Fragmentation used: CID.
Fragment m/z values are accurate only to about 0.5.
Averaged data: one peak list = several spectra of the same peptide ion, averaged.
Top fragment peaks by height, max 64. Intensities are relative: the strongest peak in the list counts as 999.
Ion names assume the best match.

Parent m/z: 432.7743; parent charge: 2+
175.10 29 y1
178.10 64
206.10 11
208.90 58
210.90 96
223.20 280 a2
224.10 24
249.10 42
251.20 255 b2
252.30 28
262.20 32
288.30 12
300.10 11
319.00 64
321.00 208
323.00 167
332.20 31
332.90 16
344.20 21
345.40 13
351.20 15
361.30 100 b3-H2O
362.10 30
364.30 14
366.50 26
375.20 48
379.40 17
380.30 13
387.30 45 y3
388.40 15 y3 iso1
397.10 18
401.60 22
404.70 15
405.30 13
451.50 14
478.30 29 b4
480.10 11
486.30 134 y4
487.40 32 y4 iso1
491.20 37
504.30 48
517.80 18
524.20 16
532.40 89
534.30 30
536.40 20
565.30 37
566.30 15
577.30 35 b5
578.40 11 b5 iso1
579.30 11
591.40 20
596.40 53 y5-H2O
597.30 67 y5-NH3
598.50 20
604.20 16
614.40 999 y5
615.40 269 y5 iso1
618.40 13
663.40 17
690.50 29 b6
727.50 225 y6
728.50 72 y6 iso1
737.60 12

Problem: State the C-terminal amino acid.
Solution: The residue is arginine (R).

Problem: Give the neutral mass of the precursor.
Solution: That works out to 863.534 Da: (m/z − 1.00728) × 2.

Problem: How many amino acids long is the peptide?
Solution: 7 amino acid residues.

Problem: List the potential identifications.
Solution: HIQVVLR - 99%

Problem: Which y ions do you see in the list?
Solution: y1, y3, y4, y5 and y6.

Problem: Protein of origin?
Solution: Bifunctional riboflavin kinase/FMN adenylyltransferase (ribF, P0AG40), residues 271 to 277.

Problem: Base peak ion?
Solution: Ion: y5. m/z: 614.40. Corresponds to the last 5 residues (QVVLR), charge 1+.